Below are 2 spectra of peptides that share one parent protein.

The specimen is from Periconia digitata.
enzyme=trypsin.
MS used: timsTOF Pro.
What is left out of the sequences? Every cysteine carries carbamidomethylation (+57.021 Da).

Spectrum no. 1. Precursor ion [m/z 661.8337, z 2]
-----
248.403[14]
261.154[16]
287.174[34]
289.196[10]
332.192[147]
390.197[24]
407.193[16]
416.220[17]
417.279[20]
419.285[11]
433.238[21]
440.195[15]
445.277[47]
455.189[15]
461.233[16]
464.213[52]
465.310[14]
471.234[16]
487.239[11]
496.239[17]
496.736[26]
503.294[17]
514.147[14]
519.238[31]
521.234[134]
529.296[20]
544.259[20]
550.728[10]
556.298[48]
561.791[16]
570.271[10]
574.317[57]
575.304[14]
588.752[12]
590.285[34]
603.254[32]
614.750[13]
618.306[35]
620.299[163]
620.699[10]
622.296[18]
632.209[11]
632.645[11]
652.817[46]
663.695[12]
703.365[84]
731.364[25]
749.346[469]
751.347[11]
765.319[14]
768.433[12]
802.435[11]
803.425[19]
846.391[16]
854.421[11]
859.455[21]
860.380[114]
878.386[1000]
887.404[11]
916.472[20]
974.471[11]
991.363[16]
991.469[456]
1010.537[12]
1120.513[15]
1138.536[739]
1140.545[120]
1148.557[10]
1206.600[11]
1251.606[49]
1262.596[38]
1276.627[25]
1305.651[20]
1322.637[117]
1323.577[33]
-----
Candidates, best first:
1) ALFIEEVGGMEK (confident, 99%)
Fragment ions: y3 407.193 | y4 464.213 | y5 521.234 | y6 620.299 | y7 749.346 | y8 878.386 | y9 991.469 | y9^2+ 496.239 | y10 1138.536 | y11 1251.606 | b3 332.192 | b4 445.277 | b5 574.317 | b6 703.365 | b7 802.435 | b8 859.455 | b9 916.472 | y8-H2O 860.380 | y9-H2O^2+ 487.239 | y10-H2O 1120.513 | internal-FIE 390.197 | internal-FIEE 519.238

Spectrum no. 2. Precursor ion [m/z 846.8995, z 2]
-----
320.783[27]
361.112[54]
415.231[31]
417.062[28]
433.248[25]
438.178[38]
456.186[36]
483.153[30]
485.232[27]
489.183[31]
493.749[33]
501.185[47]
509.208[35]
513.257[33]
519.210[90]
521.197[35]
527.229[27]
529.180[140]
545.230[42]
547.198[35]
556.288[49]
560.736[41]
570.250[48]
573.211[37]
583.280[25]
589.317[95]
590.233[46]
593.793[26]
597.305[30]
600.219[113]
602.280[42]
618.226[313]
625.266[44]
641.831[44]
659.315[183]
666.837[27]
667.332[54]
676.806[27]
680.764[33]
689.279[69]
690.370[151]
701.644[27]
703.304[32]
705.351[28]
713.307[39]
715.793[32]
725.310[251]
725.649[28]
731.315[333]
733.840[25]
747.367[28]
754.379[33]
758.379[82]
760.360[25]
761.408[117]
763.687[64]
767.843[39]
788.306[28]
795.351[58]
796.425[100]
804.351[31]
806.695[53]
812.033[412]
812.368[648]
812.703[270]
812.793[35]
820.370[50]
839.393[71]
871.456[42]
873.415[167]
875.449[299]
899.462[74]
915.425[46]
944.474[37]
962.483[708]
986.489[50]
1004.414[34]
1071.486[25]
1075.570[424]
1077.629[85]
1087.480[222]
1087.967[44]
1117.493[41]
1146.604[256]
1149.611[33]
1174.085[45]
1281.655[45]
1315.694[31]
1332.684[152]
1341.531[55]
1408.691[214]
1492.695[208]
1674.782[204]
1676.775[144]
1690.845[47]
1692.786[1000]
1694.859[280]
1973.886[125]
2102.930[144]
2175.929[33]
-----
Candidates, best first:
1) EACWAISNATSGGLQK (confident, 99%)
Fragment ions: y6 589.317 | y7 690.370 | y8 761.408 | y9 875.449 | y10 962.483 | y11 1075.570 | y12 1146.604 | y13 1332.684 | y13^2+ 666.837 | y14 1492.695 | b3 361.112 | b4 547.198 | b5 618.226 | b6 731.315 | y10-H2O 944.474 | b4-H2O 529.180 | b5-H2O 600.219 | b6-H2O 713.307 | a5 590.233 | prec 1692.786 | internal-ACWA 489.183

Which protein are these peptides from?
Importin subunit alpha (PDIGIT_LOCUS14396, A0A9W4UVN4).

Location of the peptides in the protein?
EACWAISNATSGGLQK (395-410), ALFIEEVGGMEK (470-481).

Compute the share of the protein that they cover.
The sequence coverage is 28 of 552 residues, equal to 5%.